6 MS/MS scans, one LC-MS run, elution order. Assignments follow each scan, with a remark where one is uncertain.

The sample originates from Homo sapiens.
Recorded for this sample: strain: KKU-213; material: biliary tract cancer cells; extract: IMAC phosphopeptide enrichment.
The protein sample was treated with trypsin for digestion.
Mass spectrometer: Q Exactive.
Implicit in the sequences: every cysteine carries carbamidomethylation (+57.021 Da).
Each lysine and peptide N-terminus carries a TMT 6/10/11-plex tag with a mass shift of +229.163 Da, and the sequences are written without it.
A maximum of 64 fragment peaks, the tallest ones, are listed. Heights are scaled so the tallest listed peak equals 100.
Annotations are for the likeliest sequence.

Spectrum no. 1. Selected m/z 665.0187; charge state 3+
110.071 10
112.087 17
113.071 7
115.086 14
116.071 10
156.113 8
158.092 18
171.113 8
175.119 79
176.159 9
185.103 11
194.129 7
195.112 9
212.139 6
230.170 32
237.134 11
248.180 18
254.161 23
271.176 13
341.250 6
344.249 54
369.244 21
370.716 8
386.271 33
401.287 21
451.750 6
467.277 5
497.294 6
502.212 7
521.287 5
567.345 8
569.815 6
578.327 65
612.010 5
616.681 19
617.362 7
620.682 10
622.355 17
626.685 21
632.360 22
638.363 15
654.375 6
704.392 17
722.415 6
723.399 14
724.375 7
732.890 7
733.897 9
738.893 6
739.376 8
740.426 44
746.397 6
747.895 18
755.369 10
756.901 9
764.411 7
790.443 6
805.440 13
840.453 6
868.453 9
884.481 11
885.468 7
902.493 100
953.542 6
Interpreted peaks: [(112.087, "Imm-R-NH3"), (158.092, "y1-NH3"), (175.119, "y1"), (230.170, "cleaved tag"), (254.161, "int. PR"), (271.176, "y2-NH3"), (370.716, "b5-H3PO4^2"), (386.271, "b1"), (401.287, "y3"), (451.750, "y8^2"), (497.294, "b7-H3PO4^2"), (502.212, "int. PTSSE"), (521.287, "y9-NH3^2"), (567.345, "b3-NH3"), (569.815, "y10-NH3^2"), (578.327, "y10^2"), (617.362, "y5"), (632.360, "parent-H3PO4^3"), (654.375, "b4-NH3"), (704.392, "y6"), (740.426, "b5-H3PO4"), (747.895, "b12-H3PO4^2"), (805.440, "y7"), (884.481, "y8-H2O"), (885.468, "y8-NH3"), (902.493, "y8")]
Proposed peptides: {"RPTSS(ph)PRPTSSELLR": "very likely"}

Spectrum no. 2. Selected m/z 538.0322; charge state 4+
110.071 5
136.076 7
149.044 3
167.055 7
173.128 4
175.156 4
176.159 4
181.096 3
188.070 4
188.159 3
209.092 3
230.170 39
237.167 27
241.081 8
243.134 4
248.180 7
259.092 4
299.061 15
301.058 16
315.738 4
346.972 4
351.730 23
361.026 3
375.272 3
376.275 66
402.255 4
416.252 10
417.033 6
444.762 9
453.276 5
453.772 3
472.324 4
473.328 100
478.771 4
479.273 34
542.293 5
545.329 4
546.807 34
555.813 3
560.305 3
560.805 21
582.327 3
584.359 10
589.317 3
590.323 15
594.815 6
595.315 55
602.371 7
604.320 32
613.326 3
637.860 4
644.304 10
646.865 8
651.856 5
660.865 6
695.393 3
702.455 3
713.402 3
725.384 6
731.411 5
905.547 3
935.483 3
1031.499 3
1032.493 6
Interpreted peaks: [(136.076, "Imm-Y"), (230.170, "cleaved tag"), (237.167, "y2^2"), (241.081, "int. EE-H2O"), (243.134, "int. LE"), (259.092, "int. EE"), (351.730, "b2^2"), (376.275, "y1"), (416.252, "b3^2"), (444.762, "b4^2"), (473.328, "y2"), (479.273, "b5-H3PO4^2"), (560.805, "b6-H3PO4^2"), (584.359, "y3-H2O"), (602.371, "y3"), (604.320, "b7-H3PO4^2"), (644.304, "b7-H2O^2"), (660.865, "b8-H3PO4^2"), (702.455, "b2"), (713.402, "y4-H2O"), (725.384, "b9-H3PO4^2"), (731.411, "y4")]
Proposed peptides: {"KDEGS(ph)YSLEEPK": "near certain"}

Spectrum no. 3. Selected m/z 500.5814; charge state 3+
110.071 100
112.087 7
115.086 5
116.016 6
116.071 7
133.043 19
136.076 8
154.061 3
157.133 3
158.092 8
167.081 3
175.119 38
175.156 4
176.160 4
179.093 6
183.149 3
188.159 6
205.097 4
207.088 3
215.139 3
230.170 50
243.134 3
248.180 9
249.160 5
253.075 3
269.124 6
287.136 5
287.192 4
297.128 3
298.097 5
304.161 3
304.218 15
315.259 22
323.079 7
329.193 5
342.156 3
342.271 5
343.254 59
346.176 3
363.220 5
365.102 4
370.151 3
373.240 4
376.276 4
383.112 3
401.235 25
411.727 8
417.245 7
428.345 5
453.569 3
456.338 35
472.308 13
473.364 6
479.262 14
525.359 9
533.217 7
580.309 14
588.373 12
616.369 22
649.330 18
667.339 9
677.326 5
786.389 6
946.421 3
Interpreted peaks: [(110.071, "Imm-H"), (112.087, "Imm-R-NH3"), (133.043, "Imm-C(cam)"), (136.076, "Imm-Y"), (158.092, "y1-NH3"), (175.119, "y1"), (215.139, "int. LE-CO"), (230.170, "cleaved tag"), (243.134, "int. LE"), (287.136, "y2-NH3"), (298.097, "int. CH"), (304.161, "y2"), (315.259, "a1"), (343.254, "b1"), (411.727, "b5-H3PO4^2"), (417.245, "y3"), (428.345, "a2"), (456.338, "b2"), (580.309, "y4"), (588.373, "a3"), (616.369, "b3"), (649.330, "y5-H3PO4"), (786.389, "y6-H3PO4"), (946.421, "y7-H3PO4")]
Proposed peptides: {"IICHS(ph)YLER": "near certain"}

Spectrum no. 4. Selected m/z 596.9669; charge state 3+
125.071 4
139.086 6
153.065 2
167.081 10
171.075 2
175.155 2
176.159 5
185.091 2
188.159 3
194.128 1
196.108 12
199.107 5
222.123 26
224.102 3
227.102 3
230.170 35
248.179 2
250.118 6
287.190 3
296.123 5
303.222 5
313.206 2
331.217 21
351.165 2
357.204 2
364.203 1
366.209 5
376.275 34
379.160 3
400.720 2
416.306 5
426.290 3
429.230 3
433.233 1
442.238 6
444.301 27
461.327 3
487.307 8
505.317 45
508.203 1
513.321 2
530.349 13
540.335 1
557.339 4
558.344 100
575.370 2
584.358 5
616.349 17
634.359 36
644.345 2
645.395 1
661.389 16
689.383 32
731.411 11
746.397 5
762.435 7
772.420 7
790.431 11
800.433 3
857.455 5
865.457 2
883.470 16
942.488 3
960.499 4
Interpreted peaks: [(199.107, "int. PE-CO"), (227.102, "int. PE"), (230.170, "cleaved tag"), (303.222, "a1"), (331.217, "b1"), (357.204, "y4-H2O^2"), (366.209, "y4^2"), (376.275, "y1"), (400.720, "y5-H3PO4^2"), (416.306, "a2"), (426.290, "b2-H2O"), (444.301, "b2"), (487.307, "y2-H2O"), (505.317, "y2"), (530.349, "a3"), (540.335, "b3-H2O"), (558.344, "b3"), (616.349, "y3-H2O"), (634.359, "y3"), (661.389, "a4"), (689.383, "b4"), (731.411, "y4"), (762.435, "a5"), (772.420, "b5-H2O"), (790.431, "b5"), (800.433, "y5-H3PO4"), (960.499, "b7-H3PO4")]
Proposed peptides: {"TLNMTTS(ph)PEEK": "very likely"}

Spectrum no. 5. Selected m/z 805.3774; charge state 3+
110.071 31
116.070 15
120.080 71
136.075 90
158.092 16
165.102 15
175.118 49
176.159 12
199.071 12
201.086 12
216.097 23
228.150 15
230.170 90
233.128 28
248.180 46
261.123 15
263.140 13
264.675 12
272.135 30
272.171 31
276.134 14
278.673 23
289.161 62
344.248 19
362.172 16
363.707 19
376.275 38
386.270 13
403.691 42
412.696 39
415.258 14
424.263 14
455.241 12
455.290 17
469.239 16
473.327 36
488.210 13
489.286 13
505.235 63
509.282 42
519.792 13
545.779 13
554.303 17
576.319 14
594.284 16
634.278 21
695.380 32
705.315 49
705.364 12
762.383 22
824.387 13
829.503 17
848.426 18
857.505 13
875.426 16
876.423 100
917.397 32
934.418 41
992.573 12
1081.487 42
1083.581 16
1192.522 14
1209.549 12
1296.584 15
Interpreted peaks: [(120.080, "Imm-F"), (136.075, "Imm-Y"), (158.092, "y1-NH3"), (175.118, "y1"), (201.086, "int. AE"), (216.097, "int. SQ"), (228.150, "b2-H3PO4^2"), (230.170, "cleaved tag"), (272.135, "y2-NH3"), (276.134, "int. QF"), (278.673, "b3-H3PO4^2"), (289.161, "y2"), (362.172, "b4-H2O^2"), (386.270, "b1"), (412.696, "b5-H2O^2"), (455.290, "b2-H3PO4"), (469.239, "b6-H2O^2"), (488.210, "y4-NH3"), (505.235, "y4"), (554.303, "b8-H3PO4^2"), (594.284, "b8-H2O^2"), (634.278, "y5"), (705.315, "y6"), (824.387, "b5-H2O"), (857.505, "b6-H3PO4"), (917.397, "y8-NH3"), (934.418, "y8"), (1081.487, "y9"), (1192.522, "y10-NH3"), (1209.549, "y10"), (1296.584, "y11")]
Proposed peptides: {"RS(ph)TSTLYSQFQTAESENR": "very likely", "RST(ph)STLYSQFQTAESENR": "long shot"}
The fragments leave the site open.

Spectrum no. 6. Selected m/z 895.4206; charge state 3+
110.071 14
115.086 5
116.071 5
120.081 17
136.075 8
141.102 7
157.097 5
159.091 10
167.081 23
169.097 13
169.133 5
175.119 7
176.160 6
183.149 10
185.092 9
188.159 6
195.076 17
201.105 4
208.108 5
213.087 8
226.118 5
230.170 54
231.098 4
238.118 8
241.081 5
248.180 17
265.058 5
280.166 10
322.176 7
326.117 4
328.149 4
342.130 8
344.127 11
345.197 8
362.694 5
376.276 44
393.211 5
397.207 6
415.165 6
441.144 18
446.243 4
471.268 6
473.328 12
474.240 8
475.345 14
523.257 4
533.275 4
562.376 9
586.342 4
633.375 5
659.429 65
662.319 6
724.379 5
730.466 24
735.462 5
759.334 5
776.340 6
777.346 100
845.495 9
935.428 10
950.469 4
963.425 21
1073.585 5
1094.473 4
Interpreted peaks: [(141.102, "int. AP-CO"), (157.097, "int. PS-CO"), (159.091, "Imm-W"), (167.081, "int. PS-H2O"), (169.097, "int. AP"), (185.092, "int. PS"), (230.170, "cleaved tag"), (265.058, "int. S(ph)P"), (344.127, "int. PMD"), (345.197, "b1"), (376.276, "y1"), (415.165, "int. PMDA"), (446.243, "a2"), (474.240, "b2"), (475.345, "y2"), (533.275, "a3"), (562.376, "y3"), (659.429, "y4"), (662.319, "b4"), (730.466, "y5"), (759.334, "b5-H2O"), (777.346, "b5"), (845.495, "y6"), (935.428, "a6"), (963.425, "b6"), (1073.585, "y8")]
Proposed peptides: {"DESTDWPLSS(ph)PSPMDAPSVK": "toss-up", "DESTDWPLSSPS(ph)PMDAPSVK": "long shot", "DESTDWPLS(ph)SPSPMDAPSVK": "long shot"}
The fragments leave the site open.